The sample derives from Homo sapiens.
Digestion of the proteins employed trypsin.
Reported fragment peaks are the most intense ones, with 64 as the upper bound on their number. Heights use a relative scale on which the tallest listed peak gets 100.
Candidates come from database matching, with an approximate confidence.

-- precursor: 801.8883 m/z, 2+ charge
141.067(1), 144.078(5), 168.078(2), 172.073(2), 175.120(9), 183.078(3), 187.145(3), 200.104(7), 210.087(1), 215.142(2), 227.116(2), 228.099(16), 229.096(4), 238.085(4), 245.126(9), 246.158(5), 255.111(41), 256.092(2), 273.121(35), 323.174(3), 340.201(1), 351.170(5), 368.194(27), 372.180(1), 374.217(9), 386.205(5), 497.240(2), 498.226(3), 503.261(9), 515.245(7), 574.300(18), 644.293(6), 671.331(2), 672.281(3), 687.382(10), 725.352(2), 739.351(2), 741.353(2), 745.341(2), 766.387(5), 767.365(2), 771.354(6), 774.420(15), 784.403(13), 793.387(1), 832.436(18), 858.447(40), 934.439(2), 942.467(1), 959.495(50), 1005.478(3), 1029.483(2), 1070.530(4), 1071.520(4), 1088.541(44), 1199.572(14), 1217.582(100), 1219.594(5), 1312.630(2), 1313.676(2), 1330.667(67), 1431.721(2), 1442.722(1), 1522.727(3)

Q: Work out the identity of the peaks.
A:
y(1) +R: 175.120
y(2) +A: 246.158
y(3) +Q: 374.217
y(4) +E: 503.261
y(5) +A: 574.300
y(6) +L: 687.382
y(8) +GN: 858.447
y(9) +T: 959.495
y(10) +E: 1088.541
y(11) +E: 1217.582
y(12) +I: 1330.667
y(13) +T: 1431.721
b(1) +(+57.02)-N: 172.073
b(2) +T: 273.121
b(3) +I: 386.205
b(4) +E: 515.245
b(5) +E: 644.293
b(6) +T: 745.341
b(9) +GNL: 1029.483
y(7)-NH3: 784.403
y(9)-NH3: 942.467
y(10)-H2O: 1070.530
y(10)-NH3: 1071.520
y(11)-H2O: 1199.572
b(2)-H2O: 255.111
b(2)-NH3: 256.092
b(3)-H2O: 368.194
b(4)-H2O: 497.240
b(4)-NH3: 498.226
a(1): 144.078
a(2): 245.126
precursor-NH3++: 793.387
internal TI-CO: 187.145
internal QA: 200.104
internal TI: 215.142
internal IEE: 372.180

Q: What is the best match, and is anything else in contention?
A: {"(+57.02)-NTIEETGNLAEQAR": "85%"}

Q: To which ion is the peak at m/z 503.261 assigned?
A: That peak, m/z 503.261, is y(4): the last 4 residues (EQAR), charge 1+.